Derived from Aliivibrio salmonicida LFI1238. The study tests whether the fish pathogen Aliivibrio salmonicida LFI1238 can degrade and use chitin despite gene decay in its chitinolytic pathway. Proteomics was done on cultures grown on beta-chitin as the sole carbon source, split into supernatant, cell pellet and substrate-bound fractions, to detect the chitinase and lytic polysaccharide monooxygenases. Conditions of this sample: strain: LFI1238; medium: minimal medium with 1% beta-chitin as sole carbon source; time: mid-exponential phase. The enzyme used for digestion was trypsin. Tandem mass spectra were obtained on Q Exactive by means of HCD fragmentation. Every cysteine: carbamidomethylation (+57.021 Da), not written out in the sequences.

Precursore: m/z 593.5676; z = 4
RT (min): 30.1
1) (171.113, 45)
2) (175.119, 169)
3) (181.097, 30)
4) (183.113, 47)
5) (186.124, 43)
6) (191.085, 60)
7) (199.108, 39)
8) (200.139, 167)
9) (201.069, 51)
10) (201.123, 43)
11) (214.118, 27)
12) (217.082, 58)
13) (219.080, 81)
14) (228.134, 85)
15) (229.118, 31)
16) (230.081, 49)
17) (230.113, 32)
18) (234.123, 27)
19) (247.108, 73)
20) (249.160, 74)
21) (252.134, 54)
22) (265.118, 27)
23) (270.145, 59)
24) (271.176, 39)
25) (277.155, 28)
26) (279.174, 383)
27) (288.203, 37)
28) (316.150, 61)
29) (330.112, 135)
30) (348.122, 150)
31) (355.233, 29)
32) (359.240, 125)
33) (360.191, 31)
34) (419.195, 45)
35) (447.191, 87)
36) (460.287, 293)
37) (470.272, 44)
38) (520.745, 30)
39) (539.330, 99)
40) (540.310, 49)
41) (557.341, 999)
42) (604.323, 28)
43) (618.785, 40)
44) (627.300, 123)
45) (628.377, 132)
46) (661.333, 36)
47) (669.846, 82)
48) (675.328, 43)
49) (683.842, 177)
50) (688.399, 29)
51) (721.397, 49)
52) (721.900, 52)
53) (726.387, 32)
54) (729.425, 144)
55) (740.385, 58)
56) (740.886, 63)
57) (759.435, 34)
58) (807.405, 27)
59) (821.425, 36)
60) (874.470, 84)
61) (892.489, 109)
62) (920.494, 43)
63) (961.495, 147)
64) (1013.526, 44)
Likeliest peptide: MSEVVDKHNVNILYTAPTAIR
Confidence: 99%
Modifications: none | Molecular formula: C104H171N29O32S | Backbone bonds with an ion: 14 of 20 | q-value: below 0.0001 | Protein's organism: Aliivibrio salmonicida | Observed mass: 2370.241 Da
Ions assigned: 557.341 y5, 279.174 y5²⁺, 460.287 y4, 683.842 b12²⁺, 175.119 y1, 200.139 internal-NI-CO, 348.122 b3, 729.425 y7, 330.112 b3-H2O, 628.377 y6, 359.240 y3, 627.300 b11²⁺, 892.489 y8, 539.330 y5-H2O, 447.191 b4, 228.134 internal-NI, 874.470 y8-H2O, 219.080 b2, 249.160 internal-LY-CO, 247.108 internal-YT-H2O, 740.886 b13²⁺ isotope, 316.150 internal-SEV, 191.085 a2, 270.145 internal-TAP, 740.385 b13²⁺, 217.082 internal-SE, 252.134 internal-TAP-H2O, 201.069 b2-H2O, 540.310 y5-NH3, 419.195 a4, 171.113 internal-PT-CO, 201.123 internal-EV-CO, 675.328 b12-NH3²⁺, 186.124 internal-NV-CO, 618.785 b11-NH3²⁺, 199.108 internal-PT, 271.176 y2-NH3, 288.203 y2, 229.118 internal-EV, 181.097 internal-PT-H2O, 520.745 b9²⁺, 277.155 internal-LY, 214.118 internal-NV, 265.118 internal-YT